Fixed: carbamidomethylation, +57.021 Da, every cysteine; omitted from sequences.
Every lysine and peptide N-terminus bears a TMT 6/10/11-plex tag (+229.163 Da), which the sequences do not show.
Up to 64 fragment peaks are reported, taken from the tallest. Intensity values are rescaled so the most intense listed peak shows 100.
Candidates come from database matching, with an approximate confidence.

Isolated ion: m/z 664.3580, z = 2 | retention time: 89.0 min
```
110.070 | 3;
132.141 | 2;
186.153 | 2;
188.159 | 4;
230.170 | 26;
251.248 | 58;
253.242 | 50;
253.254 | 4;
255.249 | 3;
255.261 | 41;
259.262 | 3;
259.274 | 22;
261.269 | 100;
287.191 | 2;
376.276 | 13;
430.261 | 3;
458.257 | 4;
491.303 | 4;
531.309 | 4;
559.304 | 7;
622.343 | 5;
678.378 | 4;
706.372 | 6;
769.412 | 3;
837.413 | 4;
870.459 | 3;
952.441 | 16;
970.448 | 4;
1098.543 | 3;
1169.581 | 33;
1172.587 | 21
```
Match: GGNTFMDK, probability 99%
Chemical formula: C52[13C]8H96N12[15N]2O17S
Precursor mass error: +0.5 ppm
Share of listed intensity explained: 23%
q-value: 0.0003
Precursor neutral mass: 1326.701 Da
Residues whose order the peaks leave open: G2-N3
Matched peaks:
```
110.070 | 3 (?);
132.141 | 2 (?);
186.153 | 2 (?);
188.159 | 4 (?);
230.170 | 26 (tag ion);
251.248 | 58 (?);
253.242 | 50 (?);
253.254 | 4 (?);
255.249 | 3 (?);
255.261 | 41 (?);
259.262 | 3 (?);
259.274 | 22 (?);
261.269 | 100 (?);
287.191 | 2 (b1);
376.276 | 13 (y1);
430.261 | 3 (a3);
458.257 | 4 (b3);
491.303 | 4 (y2);
531.309 | 4 (a4);
559.304 | 7 (b4);
622.343 | 5 (y3);
678.378 | 4 (a5);
706.372 | 6 (b5);
769.412 | 3 (y4);
837.413 | 4 (b6);
870.459 | 3 (y5);
952.441 | 16 (b7);
970.448 | 4 (?);
1098.543 | 3 (?);
1169.581 | 33 (?);
1172.587 | 21 (?)
```

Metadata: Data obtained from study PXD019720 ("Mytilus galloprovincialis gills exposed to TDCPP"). Organism of origin: Mytilus galloprovincialis. Conditions of this sample: run type: fraction series; material: gills; mixed conditions: control, solvent control (acetone) and TDCPP 10 µg/L at 7 and 28 days; extract: high pH reversed-phase peptide fraction; fraction: fraction 5. Digestion was done with trypsin. Which instrument? LTQ Orbitrap Elite.